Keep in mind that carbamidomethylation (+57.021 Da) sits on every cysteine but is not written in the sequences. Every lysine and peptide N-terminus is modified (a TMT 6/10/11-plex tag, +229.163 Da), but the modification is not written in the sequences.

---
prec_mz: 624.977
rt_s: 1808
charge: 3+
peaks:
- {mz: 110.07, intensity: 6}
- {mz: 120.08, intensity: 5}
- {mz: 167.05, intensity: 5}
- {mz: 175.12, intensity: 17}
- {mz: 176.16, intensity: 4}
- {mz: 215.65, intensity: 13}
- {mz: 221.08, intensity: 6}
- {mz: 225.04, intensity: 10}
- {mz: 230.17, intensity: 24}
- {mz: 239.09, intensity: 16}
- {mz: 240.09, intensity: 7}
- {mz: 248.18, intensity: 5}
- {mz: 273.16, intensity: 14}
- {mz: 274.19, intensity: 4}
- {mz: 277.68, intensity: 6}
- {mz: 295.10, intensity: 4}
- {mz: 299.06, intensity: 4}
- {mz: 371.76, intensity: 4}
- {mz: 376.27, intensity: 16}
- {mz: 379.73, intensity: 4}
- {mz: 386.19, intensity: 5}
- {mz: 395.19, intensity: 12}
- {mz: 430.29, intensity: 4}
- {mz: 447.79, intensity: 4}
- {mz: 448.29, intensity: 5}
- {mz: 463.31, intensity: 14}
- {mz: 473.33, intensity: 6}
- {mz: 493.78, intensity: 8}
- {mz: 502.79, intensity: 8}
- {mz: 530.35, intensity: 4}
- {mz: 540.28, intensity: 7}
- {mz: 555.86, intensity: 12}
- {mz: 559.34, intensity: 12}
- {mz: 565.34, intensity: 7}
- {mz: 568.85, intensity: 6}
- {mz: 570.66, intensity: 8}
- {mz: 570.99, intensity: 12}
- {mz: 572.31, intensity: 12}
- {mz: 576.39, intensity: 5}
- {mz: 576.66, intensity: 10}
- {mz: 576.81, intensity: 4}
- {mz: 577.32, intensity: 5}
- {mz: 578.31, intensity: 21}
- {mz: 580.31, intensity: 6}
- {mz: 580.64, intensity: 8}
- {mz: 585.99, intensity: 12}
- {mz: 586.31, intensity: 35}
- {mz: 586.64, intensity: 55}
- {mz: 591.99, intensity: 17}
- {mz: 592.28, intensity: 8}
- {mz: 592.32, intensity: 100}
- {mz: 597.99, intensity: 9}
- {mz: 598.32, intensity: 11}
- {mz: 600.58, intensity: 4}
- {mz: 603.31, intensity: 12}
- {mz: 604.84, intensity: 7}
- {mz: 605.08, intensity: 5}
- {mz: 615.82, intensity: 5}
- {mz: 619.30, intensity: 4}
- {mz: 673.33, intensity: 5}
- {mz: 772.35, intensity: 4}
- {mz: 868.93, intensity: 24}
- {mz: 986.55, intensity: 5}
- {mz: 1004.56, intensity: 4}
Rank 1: RVS(+79.97)FGLDEDDRVR [confident]
Share of listed intensity explained: 34%; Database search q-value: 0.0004; Protein's organism: Danio rerio
Ions assigned: 175.12 y1, 274.19 y2, 430.29 y3, 215.65 y3²⁺, 273.16 y4²⁺, 395.19 y6²⁺, 772.35 y6-NH3, 386.19 y6-H2O²⁺, 277.68 b3-H3PO4²⁺, 379.73 b5-H3PO4²⁺, 986.55 b7-H3PO4, 493.78 b7-H3PO4²⁺, 615.82 b9-H3PO4²⁺, 673.33 b10-H3PO4²⁺, 592.32 p-H3PO4³⁺, 619.30 p-NH3³⁺, 120.08 imm. F, 230.17 whole tag

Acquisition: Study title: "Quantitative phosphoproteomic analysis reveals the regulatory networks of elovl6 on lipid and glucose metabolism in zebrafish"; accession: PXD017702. The biological source of the sample is Danio rerio. The digestion used trypsin. Recorded with HCD fragmentation (instrument: Q Exactive Plus).